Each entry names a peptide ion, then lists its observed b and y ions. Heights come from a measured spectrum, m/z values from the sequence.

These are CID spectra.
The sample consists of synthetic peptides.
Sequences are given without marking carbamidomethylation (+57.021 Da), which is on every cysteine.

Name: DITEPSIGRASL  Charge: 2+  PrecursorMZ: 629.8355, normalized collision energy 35
219.134		1 "y2+"
229.118		5 "b2+"
330.166		5 "b3+"
400.735		16 "y8++"
446.272		3 "y4+"
459.209		15 "b4+"
465.256		1 "y9++"
485.254		2 "b9++"
503.294		15 "y5+"
515.780		20 "y10++"
520.772		4 "b10++"
556.261		3 "b5+"
564.288		20 "b11++"
572.322		3 "y11++"
616.378		5 "y6+"
703.410		3 "y7+"
756.377		8 "b7+"
800.462		100 "y8+"
813.399		3 "b8+"
929.505		8 "y9+"
969.500		5 "b9+"
1030.553		8 "y10+"
1040.537		5 "b10+"
1127.569		1 "b11+"

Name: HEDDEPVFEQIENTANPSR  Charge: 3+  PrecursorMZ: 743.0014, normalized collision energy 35
359.204		43 "y3+"
473.247		30 "y4+"
485.201		2 "b8++"
544.284		10 "y5+"
549.722		4 "b9++"
613.752		6 "b10++"
626.205		7 "b5+"
645.331		4 "y6+"
670.294		23 "b11++"
703.339		2 "y12++"
723.258		5 "b6+"
734.815		5 "b12++"
759.374		6 "y7+"
791.836		6 "b13++"
801.400		2 "y14++"
822.326		9 "b7+"
842.360		24 "b14++"
877.879		37 "b15++"
888.417		9 "y8+"
934.900		100 "b16++"
969.395		6 "b8+"
983.427		3 "b17++"
1001.501		2 "y9+"
1026.943		7 "b18++"
1098.438		5 "b9+"
1226.496		6 "b10+"
1339.580		2 "b11+"
1468.623		1 "b12+"

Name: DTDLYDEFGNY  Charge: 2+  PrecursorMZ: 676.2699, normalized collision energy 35
217.082		3 "b2+"
296.124		8 "y2+"
332.109		10 "b3+"
353.146		8 "y3+"
445.193		20 "b4+"
500.214		42 "y4+"
608.256		80 "b5+"
629.257		29 "y5+"
723.283		17 "b6+"
744.284		81 "y6+"
852.326		27 "b7+"
907.347		31 "y7+"
999.394		20 "b8+"
1020.431		2 "y8+"
1056.416		19 "b9+"
1135.458		3 "y9+"
1170.459		100 "b10+"

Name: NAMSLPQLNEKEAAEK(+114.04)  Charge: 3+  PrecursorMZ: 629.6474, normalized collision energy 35
186.087		3 "b2+"
317.128		12 "b3+"
404.160		3 "b4+"
459.730		1 "y7++"
517.244		8 "b5+"
573.293		2 "y9++"
614.297		2 "b6+"
685.849		47 "y11++"
742.355		25 "b7+"
785.907		78 "y13++"
813.893		1 "b15++"
851.427		100 "y14++"
886.946		2 "y15++"

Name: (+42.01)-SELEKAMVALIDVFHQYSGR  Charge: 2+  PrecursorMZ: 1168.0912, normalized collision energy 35
372.177		3 "b3+"
482.236		2 "y4+"
501.219		4 "b4+"
557.794		1 "b10++"
610.294		2 "y5+"
611.304		1 "y10++"
614.336		4 "b11++"
629.314		2 "b5+"
700.351		16 "b6+"
703.365		5 "y12++"
721.384		2 "b13++"
747.353		6 "y6+"
752.899		1 "y13++"
794.918		100 "b14++"
831.392		3 "b7+"
853.938		2 "y15++"
863.448		1 "b15++"
894.422		9 "y7+"
917.985		5 "y16++"
930.460		2 "b8+"
982.507		3 "y17++"
993.490		18 "y8+"
1001.497		2 "b9+"
1009.009		2 "b17++"
1039.049		2 "y18++"
1052.525		1 "b18++"
1081.035		2 "b19++"
1103.570		2 "y19++"
1108.517		20 "y9+"
1114.581		4 "b10+"
1221.601		17 "y10+"
1227.665		2 "b11+"
1334.685		15 "y11+"
1342.692		3 "b12+"
1405.722		24 "y12+"
1441.761		1 "b13+"
1504.791		11 "y13+"
1635.831		8 "y14+"
1706.868		7 "y15+"
1725.888		1 "b15+"
1834.963		1 "y16+"

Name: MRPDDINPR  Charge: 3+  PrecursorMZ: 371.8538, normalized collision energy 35
136.589		2 "y2++"
175.119		6 "y1+"
193.611		8 "y3++"
250.153		8 "y4++"
272.172		43 "y2+"
288.149		7 "b2+"
307.666		7 "y5++"
308.131		18 "b5++"
364.673		50 "b6++"
385.202		1 "b3+"
386.215		100 "y3+"
413.706		15 "y7++"
421.695		26 "b7++"
470.221		2 "b8++"
491.757		14 "y8++"
499.299		5 "y4+"
500.229		5 "b4+"
614.326		1 "y5+"
615.255		48 "b5+"
728.340		6 "b6+"
729.353		3 "y6+"

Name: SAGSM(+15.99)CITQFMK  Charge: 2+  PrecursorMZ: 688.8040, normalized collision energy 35
278.153		12 "y2+"
303.130		3 "b4+"
425.222		38 "y3+"
450.165		4 "b5+"
537.743		17 "y8++"
553.280		28 "y4+"
581.259		21 "y9++"
610.196		100 "b6+"
645.288		38 "y11++"
654.328		82 "y5+"
723.280		14 "b7+"
767.412		17 "y6+"
824.328		10 "b8+"
927.443		53 "y7+"
952.386		19 "b9+"
1074.478		19 "y8+"
1099.455		18 "b10+"
1161.510		4 "y9+"
1218.532		12 "y10+"
1230.495		39 "b11+"

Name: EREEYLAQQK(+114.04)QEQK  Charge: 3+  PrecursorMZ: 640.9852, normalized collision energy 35
275.171		18 "y2+"
286.151		3 "b2+"
354.153		4 "b5++"
387.709		16 "y5++"
404.214		12 "y3+"
410.695		9 "b6++"
415.194		6 "b3+"
446.214		28 "b7++"
451.738		8 "y6++"
510.243		18 "b8++"
515.767		29 "y7++"
532.273		51 "y4+"
544.236		18 "b4+"
551.286		36 "y8++"
574.273		21 "b9++"
607.828		10 "y9++"
689.360		16 "y10++"
695.341		24 "b10++"
707.299		49 "b5+"
753.881		3 "y11++"
759.371		15 "b11++"
774.410		83 "y5+"
818.402		3 "y12++"
820.384		100 "b6+"
823.892		48 "b12++"
887.921		48 "b13++"
891.421		96 "b7+"
896.453		5 "y13++"
902.469		60 "y6+"
1019.479		39 "b8+"
1030.528		16 "y7+"
1101.565		9 "y8+"
1147.538		17 "b9+"